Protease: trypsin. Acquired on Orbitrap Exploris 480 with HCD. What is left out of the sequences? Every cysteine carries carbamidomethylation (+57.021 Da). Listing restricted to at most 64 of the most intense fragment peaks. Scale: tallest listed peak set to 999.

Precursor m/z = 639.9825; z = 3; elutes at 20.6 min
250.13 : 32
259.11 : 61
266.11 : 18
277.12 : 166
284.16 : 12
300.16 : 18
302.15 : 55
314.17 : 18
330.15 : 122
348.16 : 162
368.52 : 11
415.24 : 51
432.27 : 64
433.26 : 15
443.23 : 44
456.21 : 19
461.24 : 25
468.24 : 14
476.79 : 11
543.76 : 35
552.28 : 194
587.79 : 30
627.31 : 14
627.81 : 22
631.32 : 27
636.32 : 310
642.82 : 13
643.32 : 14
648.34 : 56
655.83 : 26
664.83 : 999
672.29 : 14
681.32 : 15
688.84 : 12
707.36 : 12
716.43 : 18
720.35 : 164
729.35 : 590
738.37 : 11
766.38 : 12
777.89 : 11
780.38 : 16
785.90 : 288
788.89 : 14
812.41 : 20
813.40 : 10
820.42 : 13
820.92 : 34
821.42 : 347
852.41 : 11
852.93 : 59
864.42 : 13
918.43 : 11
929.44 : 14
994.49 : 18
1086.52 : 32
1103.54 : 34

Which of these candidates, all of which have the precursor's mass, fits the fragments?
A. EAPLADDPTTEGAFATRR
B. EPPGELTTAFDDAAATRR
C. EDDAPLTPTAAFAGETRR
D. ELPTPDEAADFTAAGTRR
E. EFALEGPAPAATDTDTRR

Candidate E. The matched b and y ions number 1 for A, 1 for B, 1 for C, 2 for D and 15 for E.

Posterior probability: 0.99
Identified fragments: 432.27 y3; 648.34 y5; 864.42 y7; 468.24 y8++; 1103.54 y10; 552.28 y10++; 587.79 y11++; 636.32 y12++; 664.83 y13++; 729.35 y14++; 785.90 y15++; 821.42 y16++; 277.12 b2; 348.16 b3; 461.24 b4; 631.32 y5-NH3; 918.43 y8-NH3; 1086.52 y10-NH3; 543.76 y10-NH3++; 627.31 y12-H2O++; 627.81 y12-NH3++; 655.83 y13-H2O++; 720.35 y14-H2O++; 812.41 y16-H2O++; 259.11 b2-H2O; 330.15 b3-H2O; 443.23 b4-H2O; 300.16 LEG internal; 314.17 ALE internal